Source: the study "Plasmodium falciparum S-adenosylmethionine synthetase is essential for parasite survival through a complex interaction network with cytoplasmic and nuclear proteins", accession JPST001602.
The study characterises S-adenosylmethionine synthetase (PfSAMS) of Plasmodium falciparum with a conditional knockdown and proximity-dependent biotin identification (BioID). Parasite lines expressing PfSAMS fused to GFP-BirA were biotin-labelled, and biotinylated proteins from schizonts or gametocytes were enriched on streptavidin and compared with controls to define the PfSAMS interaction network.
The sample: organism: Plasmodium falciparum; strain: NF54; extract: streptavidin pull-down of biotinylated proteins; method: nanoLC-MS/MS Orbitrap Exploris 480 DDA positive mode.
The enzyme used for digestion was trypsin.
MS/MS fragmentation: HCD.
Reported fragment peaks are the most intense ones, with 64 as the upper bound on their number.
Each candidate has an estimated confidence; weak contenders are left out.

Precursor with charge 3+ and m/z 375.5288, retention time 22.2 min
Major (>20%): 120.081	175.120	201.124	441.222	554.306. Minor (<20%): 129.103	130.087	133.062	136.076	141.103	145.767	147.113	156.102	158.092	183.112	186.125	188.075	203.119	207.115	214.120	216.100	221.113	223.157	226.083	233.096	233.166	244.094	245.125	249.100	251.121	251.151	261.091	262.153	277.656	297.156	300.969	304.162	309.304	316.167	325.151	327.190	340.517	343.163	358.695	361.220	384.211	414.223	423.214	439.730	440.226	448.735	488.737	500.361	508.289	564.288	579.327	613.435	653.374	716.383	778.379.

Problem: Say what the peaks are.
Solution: y1 = 175.120 | y2 = 304.162 | y3 = 441.222 | y3 2+ = 221.113 | y4 = 554.306 | y4 2+ = 277.656 | y5 = 653.374 | y5 2+ = 327.190 | y6 2+ = 384.211 | y7 2+ = 448.735 | y1-NH3 = 158.092 | y3-H2O = 423.214 | y7-H2O 2+ = 439.730 | y7-NH3 2+ = 440.226 | a2 = 201.124 | int NV-CO = 186.125 | int NV = 214.120 | int EN-CO = 216.100 | int IH-CO = 223.157 | int EN-H2O = 226.083 | int EN = 244.094 | int IH = 251.151 | int ENV-H2O = 325.151 | int ENV = 343.163

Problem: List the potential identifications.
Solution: DIENVIHER
Assignment confidence: secure, 99%
Looks chimeric with: FMEHAFVSR (3+, m/z 375.18): y2 = 262.153 | y3 = 361.220 | y4 = 508.289 | y5 = 579.327 | y6 = 716.383